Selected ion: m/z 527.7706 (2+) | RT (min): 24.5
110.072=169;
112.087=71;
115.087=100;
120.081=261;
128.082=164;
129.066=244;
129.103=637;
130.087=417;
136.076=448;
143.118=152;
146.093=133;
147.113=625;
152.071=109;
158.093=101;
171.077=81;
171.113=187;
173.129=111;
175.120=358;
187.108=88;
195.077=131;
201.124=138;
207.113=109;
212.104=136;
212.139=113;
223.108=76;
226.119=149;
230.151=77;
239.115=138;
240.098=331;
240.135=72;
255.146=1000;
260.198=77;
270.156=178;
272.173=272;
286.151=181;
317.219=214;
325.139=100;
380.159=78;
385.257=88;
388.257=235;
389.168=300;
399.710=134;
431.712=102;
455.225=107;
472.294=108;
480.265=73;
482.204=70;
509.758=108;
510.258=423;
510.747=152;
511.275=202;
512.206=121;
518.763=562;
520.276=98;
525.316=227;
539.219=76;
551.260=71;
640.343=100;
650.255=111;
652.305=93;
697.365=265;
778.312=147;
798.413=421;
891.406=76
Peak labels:
110.072 → Imm-H
129.103 → y1-H2O
130.087 → y1-NH3
147.113 → y1
239.115 → b2-H2O
240.098 → b2-NH3
260.198 → y2
317.219 → y3
325.139 → b6-H2O 2+
388.257 → y4
389.168 → b8-H2O 2+
399.710 → y8 2+
455.225 → y9-NH3 2+
512.206 → b5-H2O
518.763 → prec-H2O 2+
525.316 → y5
640.343 → y6
650.255 → b6-NH3
697.365 → y7
778.312 → b8-NH3
798.413 → y8
891.406 → b9-NH3
Best candidate: QQTGDHAGIK
Conf.: 0.99
Formula: C43H71N15O16 | Calculated mass: 1053.5203 Da | Mass error: +6.0 ppm | Explained intensity: 44% | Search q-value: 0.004 | Taxon: Homo sapiens | Specificity: one end was not made by the enzyme | Residues whose order the peaks leave open: none

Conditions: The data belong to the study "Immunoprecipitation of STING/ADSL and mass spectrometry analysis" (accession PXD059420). Sample: Homo sapiens. Cleaved with trypsin. The measurements used LTQ Orbitrap Elite as the mass spectrometer and HCD for fragmentation.